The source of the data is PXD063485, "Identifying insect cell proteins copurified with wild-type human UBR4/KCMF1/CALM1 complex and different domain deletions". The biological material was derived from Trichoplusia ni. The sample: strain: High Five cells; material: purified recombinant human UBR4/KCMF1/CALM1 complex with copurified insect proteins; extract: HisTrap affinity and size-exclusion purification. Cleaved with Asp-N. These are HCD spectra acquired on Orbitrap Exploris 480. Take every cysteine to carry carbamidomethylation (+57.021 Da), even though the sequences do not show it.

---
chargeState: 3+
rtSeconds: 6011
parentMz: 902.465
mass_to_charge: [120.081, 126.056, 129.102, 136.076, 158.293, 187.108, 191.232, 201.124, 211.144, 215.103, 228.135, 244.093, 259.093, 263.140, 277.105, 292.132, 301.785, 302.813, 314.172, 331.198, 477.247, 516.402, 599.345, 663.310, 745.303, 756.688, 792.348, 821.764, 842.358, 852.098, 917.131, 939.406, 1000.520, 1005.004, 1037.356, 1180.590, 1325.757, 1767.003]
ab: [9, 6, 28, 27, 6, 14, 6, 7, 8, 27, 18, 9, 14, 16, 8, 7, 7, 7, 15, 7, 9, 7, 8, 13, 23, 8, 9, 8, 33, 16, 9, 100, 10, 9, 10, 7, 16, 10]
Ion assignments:
- y2 +EE, 277.105
- y8, 745.303
- y9 +P, 842.358
- y10 +P, 939.406
- b2 +DV, 215.103
- b3 +V, 314.172
- b17, 1767.003
- y2-H2O, 259.093
- a2, 187.108
- int PI, 211.144
- int VQ, 228.135
- int GGE, 244.093
- int YQ, 292.132
- int PPPGAG, 477.247
- imm Y, 136.076
Proposed peptide: DVVQPIIAKLYQGQGGVPPPGAGGEEE
Match confidence: 0.60
Alternatives: n/a